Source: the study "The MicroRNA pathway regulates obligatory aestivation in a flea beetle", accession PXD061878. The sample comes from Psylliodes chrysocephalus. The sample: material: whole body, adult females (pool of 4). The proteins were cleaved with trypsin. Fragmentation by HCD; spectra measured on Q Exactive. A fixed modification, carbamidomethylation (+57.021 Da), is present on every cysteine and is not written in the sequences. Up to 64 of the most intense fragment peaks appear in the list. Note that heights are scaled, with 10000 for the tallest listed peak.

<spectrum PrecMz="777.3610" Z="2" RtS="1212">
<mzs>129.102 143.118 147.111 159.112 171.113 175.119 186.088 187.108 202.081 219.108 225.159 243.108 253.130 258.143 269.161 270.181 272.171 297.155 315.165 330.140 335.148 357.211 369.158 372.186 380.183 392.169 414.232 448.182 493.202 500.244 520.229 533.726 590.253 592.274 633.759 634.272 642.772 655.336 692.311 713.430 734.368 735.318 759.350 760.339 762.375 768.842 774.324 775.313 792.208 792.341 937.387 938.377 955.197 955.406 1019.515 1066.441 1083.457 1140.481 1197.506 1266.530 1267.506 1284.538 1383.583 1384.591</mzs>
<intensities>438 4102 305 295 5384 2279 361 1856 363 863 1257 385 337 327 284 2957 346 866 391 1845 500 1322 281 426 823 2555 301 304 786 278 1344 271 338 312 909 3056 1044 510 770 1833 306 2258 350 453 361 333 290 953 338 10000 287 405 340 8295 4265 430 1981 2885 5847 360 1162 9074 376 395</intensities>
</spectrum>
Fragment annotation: a2 143.118 | internal VS-CO 159.112 | b2 171.113 | y1 175.119 | internal GQ 186.088 | internal VS 187.108 | internal SGG 202.081 | internal NQ 243.108 | b3 270.181 | internal SGGQ 330.140 | y2 335.148 | b4 357.211 | y3 392.169 | b5 414.232 | y4 520.229 | y9-NH3++ 533.726 | y11-H2O++ 590.253 | y12-H2O++ 633.759 | y5 634.272 | y12++ 642.772 | y13++ 692.311 | y6 735.318 | b8 762.375 | precursor-NH3++ 768.842 | y7-H2O 774.324 | y7-NH3 775.313 | y7 792.341 | y8-H2O 937.387 | y8-NH3 938.377 | y8 955.406 | y9-NH3 1066.441 | y9 1083.457 | y10 1140.481 | y11 1197.506 | y12-H2O 1266.530 | y12-NH3 1267.506 | y12 1284.538
Putative peptide: GLVSGGQYGTNQGCR (99%)
PTMs: only the fixed ones
Mass error: +1.4 ppm
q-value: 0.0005
From protein: Peptidase C1A papain C-terminal domain-containing protein (PSYICH_LOCUS7939, A0A9P0G9G2)
Observed mass: 1552.707 Da